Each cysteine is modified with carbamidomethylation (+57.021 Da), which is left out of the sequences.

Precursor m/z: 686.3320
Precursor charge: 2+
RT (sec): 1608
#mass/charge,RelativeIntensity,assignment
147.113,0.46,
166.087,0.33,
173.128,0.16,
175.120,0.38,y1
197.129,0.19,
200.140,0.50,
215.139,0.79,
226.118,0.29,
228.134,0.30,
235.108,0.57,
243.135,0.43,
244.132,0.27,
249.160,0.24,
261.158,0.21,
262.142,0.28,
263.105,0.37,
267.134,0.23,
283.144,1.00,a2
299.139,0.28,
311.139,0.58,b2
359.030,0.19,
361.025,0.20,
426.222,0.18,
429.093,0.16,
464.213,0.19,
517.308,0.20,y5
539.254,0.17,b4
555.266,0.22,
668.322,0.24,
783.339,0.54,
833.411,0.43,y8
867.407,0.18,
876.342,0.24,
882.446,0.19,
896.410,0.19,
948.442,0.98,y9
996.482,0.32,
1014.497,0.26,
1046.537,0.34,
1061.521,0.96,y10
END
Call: YFIDSNDVVSGR
How sure: 90%
Alternative assignments: none
Matched intensity: 33%
Cleavages seen: 5 of 11
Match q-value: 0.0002
Observed mass: 1370.649 Da
Order taken from the database: Y1-F2, S5-D7, V8-G11

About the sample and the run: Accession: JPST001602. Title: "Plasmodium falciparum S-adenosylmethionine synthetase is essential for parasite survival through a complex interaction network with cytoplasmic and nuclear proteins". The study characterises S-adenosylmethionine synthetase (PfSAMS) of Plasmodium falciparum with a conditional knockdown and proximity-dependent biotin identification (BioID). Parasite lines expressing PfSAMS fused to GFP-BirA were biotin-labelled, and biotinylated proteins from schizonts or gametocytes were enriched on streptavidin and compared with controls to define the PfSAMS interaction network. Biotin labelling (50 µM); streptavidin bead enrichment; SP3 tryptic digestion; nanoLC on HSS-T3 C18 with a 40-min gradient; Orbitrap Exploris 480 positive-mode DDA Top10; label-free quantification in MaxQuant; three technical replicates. Conditions of this sample: organism: Plasmodium falciparum; strain: NF54; extract: streptavidin pull-down of biotinylated proteins; method: nanoLC-MS/MS Orbitrap Exploris 480 DDA positive mode. Proteins were digested with trypsin. Fragmented using HCD.